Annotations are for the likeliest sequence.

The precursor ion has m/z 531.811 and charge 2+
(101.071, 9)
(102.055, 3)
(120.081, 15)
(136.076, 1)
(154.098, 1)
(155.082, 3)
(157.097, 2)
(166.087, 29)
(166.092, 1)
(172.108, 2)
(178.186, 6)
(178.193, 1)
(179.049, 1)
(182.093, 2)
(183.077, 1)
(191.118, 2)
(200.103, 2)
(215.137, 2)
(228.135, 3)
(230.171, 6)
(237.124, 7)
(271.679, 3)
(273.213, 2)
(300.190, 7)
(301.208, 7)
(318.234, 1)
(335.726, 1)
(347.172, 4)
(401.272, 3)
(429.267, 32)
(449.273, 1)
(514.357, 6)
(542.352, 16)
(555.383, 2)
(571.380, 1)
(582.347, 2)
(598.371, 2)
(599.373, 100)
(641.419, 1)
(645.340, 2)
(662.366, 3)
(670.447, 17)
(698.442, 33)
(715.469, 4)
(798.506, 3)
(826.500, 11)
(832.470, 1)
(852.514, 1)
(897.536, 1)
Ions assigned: immonium Q (101.071), immonium F (120.081), GV internal (157.097), y1 (166.087), QA-CO internal (172.108), QA internal (200.103), VQ internal (228.135), cleaved tag (230.171), y2 (237.124), a1 (273.213), b1 (301.208), y3-H2O (347.172), a2 (401.272), b2 (429.267), a3 (514.357), b3 (542.352), a4 (571.380), b4-NH3 (582.347), b4 (599.373), a5 (670.447), b5 (698.442), a6 (798.506), b6 (826.500), b7 (897.536)
What it could be:
  [TMT6plex]-AQLGVQAF (99%)
Chemical formula: C46[13C]4H80N11[15N]O13
Calculated monoisotopic mass: 1061.6072 Da
Intensity explained: 85%
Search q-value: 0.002
Protein: T-complex protein 1 subunit zeta (CCT6A, P40227)
Location: 433-440
Residues whose order the peaks leave open: none

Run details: The material is from Homo sapiens. The peptides result from digestion with trypsin. Precursors were fragmented using HCD; instrument: Q Exactive.